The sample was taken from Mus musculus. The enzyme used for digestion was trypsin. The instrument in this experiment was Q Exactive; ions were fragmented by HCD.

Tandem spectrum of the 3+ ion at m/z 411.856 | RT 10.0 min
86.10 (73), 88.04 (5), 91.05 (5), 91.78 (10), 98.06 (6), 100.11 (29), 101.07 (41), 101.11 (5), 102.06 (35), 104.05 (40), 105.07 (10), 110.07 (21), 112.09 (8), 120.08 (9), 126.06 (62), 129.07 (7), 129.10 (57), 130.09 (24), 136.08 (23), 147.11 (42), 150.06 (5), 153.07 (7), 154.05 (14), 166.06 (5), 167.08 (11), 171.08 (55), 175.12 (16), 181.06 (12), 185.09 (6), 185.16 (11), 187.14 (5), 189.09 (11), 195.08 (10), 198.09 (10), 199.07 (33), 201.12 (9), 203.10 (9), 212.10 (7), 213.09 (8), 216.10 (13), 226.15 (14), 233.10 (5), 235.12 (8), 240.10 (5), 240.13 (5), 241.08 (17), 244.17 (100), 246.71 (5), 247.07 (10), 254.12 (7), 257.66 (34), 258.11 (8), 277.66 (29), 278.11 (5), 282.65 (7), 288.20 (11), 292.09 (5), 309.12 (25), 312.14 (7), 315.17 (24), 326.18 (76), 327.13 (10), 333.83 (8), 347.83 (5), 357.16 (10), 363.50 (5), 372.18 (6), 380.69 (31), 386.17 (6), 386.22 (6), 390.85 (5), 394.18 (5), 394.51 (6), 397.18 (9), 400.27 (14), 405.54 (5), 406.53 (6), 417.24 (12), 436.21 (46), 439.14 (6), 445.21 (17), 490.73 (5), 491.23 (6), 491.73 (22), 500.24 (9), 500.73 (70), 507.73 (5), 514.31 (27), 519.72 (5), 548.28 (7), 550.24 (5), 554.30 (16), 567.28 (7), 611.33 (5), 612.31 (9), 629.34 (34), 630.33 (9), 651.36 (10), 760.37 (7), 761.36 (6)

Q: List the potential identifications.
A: ESQEMDNRPK
Confidence: confident

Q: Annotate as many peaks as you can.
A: 147.11 is y1 | 244.17 is y2 | 400.27 is y3 | 514.31 is y4 | 257.66 is y4²⁺ | 629.34 is y5 | 315.17 is y5²⁺ | 760.37 is y6 | 380.69 is y6²⁺ | 445.21 is y7²⁺ | 129.10 is y1-H2O | 130.09 is y1-NH3 | 226.15 is y2-H2O | 612.31 is y5-NH3 | 372.18 is y6-NH3²⁺ | 436.21 is y7-H2O²⁺ | 500.24 is y8-H2O²⁺ | 500.73 is y8-NH3²⁺ | 199.07 is b2-H2O | 327.13 is b3-H2O | 102.06 is a1 | 189.09 is a2 | 88.04 is immonium D | 101.07 is immonium Q | 101.11 is immonium K | 104.05 is immonium M | 112.09 is immonium R-NH3

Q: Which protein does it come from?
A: Adaptin ear-binding coat-associated protein 1 (Necap1, Q9CR95), residues 139 to 148.

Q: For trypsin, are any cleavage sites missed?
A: Missed sites: 0.

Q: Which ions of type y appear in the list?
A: y1, y2, y3, y4, y5, y6 and y7.